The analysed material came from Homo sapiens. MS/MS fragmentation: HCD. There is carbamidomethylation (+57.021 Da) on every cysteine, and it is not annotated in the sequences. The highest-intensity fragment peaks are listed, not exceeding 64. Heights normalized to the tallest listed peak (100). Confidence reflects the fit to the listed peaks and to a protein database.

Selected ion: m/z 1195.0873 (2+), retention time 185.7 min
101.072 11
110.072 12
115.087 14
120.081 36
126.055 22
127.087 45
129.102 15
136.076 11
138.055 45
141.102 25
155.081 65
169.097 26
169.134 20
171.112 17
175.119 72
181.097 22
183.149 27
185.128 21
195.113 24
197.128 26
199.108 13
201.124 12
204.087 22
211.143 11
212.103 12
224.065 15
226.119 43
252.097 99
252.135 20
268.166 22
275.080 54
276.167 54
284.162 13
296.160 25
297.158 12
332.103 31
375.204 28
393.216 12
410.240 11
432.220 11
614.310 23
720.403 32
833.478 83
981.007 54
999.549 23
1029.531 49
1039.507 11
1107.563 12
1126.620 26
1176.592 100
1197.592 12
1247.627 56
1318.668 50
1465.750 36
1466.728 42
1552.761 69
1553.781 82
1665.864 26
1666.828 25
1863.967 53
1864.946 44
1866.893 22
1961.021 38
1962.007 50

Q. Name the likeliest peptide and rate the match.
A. NCGPPPTLSFAAPMDITLTETR, firm

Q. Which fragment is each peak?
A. 175.12 -> y1, 276.17 -> y2, 833.48 -> y7, 1176.59 -> y10, 1247.63 -> y11, 1318.67 -> y12, 1465.75 -> y13, 1552.76 -> y14, 1665.86 -> y15, 1863.97 -> y17, 1961.02 -> y18, 981.01 -> y18^2, 1029.53 -> y19^2, 275.08 -> b2, 332.10 -> b3, 1866.89 -> b18-17, 127.09 -> internal GP-28, 141.10 -> internal AP-28, 155.08 -> internal GP, 169.10 -> internal AP, 171.11 -> internal PT-28, 181.10 -> internal PT-18, 195.11 -> internal PP, 199.11 -> internal PT, 201.12 -> internal LS, 252.14 -> internal GPP, 296.16 -> internal PPT, 393.22 -> internal PPPT, 120.08 -> immonium F

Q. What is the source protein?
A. C4b-binding protein alpha chain (C4BPA, P04003), residues 49 to 70.

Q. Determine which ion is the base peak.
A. The peak at m/z 1176.592 is assigned to y10, which represents the last 10 residues (PMDITLTETR), charge 1+.